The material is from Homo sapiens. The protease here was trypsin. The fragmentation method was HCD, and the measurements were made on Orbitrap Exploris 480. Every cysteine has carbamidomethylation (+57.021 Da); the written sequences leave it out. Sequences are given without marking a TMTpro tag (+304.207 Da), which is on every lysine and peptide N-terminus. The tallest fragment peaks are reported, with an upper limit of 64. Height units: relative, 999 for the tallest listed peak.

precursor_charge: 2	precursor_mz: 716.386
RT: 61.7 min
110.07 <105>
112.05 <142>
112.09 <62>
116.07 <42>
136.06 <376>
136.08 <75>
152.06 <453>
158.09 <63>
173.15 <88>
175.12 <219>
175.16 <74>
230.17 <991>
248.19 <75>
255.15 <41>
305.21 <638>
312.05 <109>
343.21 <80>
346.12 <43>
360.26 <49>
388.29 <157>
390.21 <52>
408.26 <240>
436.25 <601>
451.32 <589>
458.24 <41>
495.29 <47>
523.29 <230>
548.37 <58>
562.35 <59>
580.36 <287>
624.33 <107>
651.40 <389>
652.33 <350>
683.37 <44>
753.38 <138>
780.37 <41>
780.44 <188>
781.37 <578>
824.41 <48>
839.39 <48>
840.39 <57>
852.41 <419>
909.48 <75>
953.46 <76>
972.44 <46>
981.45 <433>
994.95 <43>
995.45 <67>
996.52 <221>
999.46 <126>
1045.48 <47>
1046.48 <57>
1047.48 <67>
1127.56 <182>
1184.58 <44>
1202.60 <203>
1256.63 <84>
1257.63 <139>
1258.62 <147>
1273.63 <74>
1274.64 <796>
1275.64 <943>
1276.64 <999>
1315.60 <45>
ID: MSEEAEK, 99%
Molecular formula: C48[13C]14H104N10[15N]4O21S | Calculated monoisotopic mass: 1430.7572 Da | Bonds covered: 6 of 6 | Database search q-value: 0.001 | Protein's organism: Homo sapiens | Residues the ladder does not order: none
Annotated peaks:
m/z 451.32: y1
m/z 580.36: y2
m/z 651.40: y3
m/z 780.44: y4
m/z 909.48: y5
m/z 996.52: y6
m/z 436.25: b1
m/z 523.29: b2
m/z 652.33: b3
m/z 781.37: b4
m/z 852.41: b5
m/z 981.45: b6
m/z 562.35: y2-H2O
m/z 408.26: a1
m/z 495.29: a2
m/z 624.33: a3
m/z 753.38: a4
m/z 824.41: a5
m/z 953.46: a6
m/z 346.12: internal SEE
m/z 305.21: tag ion